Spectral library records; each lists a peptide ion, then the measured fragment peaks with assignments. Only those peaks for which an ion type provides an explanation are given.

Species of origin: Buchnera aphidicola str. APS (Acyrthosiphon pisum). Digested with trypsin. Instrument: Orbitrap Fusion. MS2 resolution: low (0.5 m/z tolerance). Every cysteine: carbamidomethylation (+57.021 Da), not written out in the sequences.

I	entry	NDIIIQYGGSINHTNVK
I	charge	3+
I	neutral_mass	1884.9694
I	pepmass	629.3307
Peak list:
m/z:129.05, int:61, label:y1-H2O / m/z:136.09, int:41, label:imm(Y) / m/z:147.13, int:36, label:y1 / m/z:202.08, int:26, label:a2 /
m/z:213.12, int:21, label:b2-NH3 / m/z:230.12, int:93, label:b2 / m/z:343.14, int:100, label:b3 or y10+++ / m/z:513.79, int:26, label:y10++ /
m/z:595.50, int:28, label:y11++ / m/z:712.46, int:36, label:y6 / m/z:716.04, int:51, label:y13++ / m/z:772.59, int:26, label:y14++ /
m/z:1026.66, int:32, label:y10 / m/z:1027.54, int:25, label:y10 iso1 / m/z:1189.76, int:59, label:y11 / m/z:1190.68, int:22, label:y11 iso1
Conf.: confident, 99%

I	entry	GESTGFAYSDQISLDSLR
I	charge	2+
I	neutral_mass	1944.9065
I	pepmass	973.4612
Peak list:
m/z:120.16, int:26, label:imm(F) / m/z:136.18, int:27, label:imm(Y) / m/z:159.10, int:34, label:a2 / m/z:169.10, int:20, label:b2-H2O /
m/z:175.19, int:36, label:y1 / m/z:187.15, int:41, label:b2 / m/z:375.26, int:44, label:y3 or b4 / m/z:472.23, int:19, label:y4-H2O /
m/z:490.37, int:23, label:y4 / m/z:603.52, int:19, label:y5 / m/z:690.49, int:75, label:y6 / m/z:691.29, int:23, label:y6 iso1 /
m/z:803.48, int:33, label:y7 / m/z:931.61, int:27, label:y8 / m/z:964.44, int:25, label:parent-H2O++ / m/z:1046.57, int:30, label:y9 /
m/z:1133.67, int:100, label:y10 / m/z:1134.67, int:35, label:y10 iso1 / m/z:1296.67, int:86, label:y11 / m/z:1297.81, int:24, label:y11 iso1 /
m/z:1367.77, int:50, label:y12 / m/z:1368.83, int:22, label:y12 iso1
Conf.: confident, 99%